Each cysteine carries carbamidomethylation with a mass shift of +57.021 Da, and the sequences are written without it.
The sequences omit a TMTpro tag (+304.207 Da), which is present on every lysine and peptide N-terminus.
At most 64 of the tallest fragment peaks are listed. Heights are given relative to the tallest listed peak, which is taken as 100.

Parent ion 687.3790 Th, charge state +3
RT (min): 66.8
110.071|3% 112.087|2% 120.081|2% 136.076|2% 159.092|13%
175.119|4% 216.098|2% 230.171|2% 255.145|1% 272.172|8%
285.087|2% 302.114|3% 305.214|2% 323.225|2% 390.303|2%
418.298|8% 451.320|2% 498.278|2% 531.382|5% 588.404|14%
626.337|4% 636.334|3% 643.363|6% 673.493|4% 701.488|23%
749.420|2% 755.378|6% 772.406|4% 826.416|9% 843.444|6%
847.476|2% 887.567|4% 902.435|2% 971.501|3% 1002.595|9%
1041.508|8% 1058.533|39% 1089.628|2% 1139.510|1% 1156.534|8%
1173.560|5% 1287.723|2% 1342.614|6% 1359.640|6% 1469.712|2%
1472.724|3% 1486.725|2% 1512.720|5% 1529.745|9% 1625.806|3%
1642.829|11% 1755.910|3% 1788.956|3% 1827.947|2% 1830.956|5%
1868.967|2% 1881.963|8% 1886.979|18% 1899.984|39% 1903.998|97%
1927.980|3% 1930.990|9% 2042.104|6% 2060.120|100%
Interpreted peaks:
y1	175.119
y2	272.172
y5	643.363
y6	772.406
y7	843.444
y8	971.501
y9	1058.533
y10	1173.560
y11	1359.640
y12	1472.724
y13	1529.745
y14	1642.829
b1	418.298
b2	531.382
b3	588.404
b4	701.488
b5	887.567
b6	1002.595
b7	1089.628
b13	1788.956
y2-NH3	255.145
y4-NH3	498.278
y5-NH3	626.337
y6-NH3	755.378
y7-NH3	826.416
y9-NH3	1041.508
y10-NH3	1156.534
y11-NH3	1342.614
y13-NH3	1512.720
y14-NH3	1625.806
b14-NH3	1868.967
a1	390.303
a4	673.493
p	2060.120
int. SQ	216.098
int. WD	302.114
immonium R-NH3	112.087
immonium W	159.092
intact tag	305.214
Peptide matches:
1. LIGLWDSQAEQSRPR, probability 99%
Mods: only the fixed ones
Chemical formula: C84[13C]7H147N25[15N]2O27
Monoisotopic mass: 2059.1135 Da
Precursor mass error: +0.8 ppm
Explained intensity: 62%
Cleavages seen: 12 of 14
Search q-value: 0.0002
Order taken from the database: Q11-R13

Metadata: In terms of species, the sample is from Rattus norvegicus. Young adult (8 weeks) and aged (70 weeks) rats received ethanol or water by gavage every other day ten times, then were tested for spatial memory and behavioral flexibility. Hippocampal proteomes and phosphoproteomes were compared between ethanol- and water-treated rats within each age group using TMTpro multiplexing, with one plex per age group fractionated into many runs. The sample: material: hippocampus; time: young adult (8 weeks old at start); tmt mix: ethanol gavage and water gavage rats; fraction: 14. Enzyme: trypsin. Measurements were performed with Q Exactive HF as the instrument.